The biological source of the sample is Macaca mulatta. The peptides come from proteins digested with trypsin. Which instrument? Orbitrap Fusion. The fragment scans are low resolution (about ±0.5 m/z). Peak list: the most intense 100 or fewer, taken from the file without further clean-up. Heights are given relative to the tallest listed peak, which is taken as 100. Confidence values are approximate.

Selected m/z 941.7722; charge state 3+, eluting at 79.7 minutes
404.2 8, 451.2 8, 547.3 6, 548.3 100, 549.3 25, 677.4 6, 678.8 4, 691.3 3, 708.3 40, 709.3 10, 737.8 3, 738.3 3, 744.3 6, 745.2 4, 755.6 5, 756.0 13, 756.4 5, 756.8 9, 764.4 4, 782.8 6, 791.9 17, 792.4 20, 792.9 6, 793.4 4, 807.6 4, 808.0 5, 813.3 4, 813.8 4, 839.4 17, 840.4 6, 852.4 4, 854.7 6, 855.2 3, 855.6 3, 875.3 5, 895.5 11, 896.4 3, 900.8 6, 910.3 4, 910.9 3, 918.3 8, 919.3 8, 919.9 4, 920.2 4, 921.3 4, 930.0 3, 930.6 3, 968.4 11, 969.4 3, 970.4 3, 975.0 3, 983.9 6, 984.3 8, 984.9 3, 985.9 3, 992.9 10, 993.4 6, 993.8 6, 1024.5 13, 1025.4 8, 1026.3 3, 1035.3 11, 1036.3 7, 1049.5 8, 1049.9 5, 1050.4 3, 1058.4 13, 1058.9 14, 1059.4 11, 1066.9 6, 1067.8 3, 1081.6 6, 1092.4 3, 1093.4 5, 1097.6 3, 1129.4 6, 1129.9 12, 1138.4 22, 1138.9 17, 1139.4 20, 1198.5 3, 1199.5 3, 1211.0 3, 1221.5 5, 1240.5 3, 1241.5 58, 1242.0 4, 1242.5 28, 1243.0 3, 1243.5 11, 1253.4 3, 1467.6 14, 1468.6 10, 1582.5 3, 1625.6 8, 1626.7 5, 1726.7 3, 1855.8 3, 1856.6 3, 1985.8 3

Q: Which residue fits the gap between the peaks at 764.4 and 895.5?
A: Gap of 131.1 observed, consistent with residue mass 131.0 for methionine (M).

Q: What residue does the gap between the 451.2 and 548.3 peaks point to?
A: The gap equals 97.1 and corresponds to proline (P), which has a residue mass of 97.1.

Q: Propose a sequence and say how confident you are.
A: (tmtpro)-VC(cam)LSMEGC(cam)PEGTTEEMC(cam)PK(tmtpro)
Match confidence: firm
Lower-ranked matches: none close

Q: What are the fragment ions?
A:
b1: 404.2
y1: 451.2
y2: 548.3
y2 13C: 549.3
b3: 677.4
y9++: 678.8
y3-NH3: 691.3
y3: 708.3
y3 13C: 709.3
b4: 764.4
y11++: 792.4
b12++: 813.3
y4: 839.4
y4 13C: 840.4
b5: 895.5
b5 13C: 896.4
y5: 968.4
y5 13C: 969.4
b15-H2O++: 983.9
b15++: 992.9
b6: 1024.5
b6 13C: 1025.4
b16++: 1058.9
b7: 1081.6
b17-H2O++: 1129.4
b17++: 1138.4
y7: 1198.5
b8: 1241.5
b10: 1467.6
b10 13C: 1468.6
b12: 1625.6
b12 13C: 1626.7
b13: 1726.7
b14: 1855.8
b14 13C: 1856.6

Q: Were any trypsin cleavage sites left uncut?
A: None were missed.

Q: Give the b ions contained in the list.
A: b1, b3, b4, b5, b6, b7, b8, b10, b12, b13, b14, b15, b16 and b17.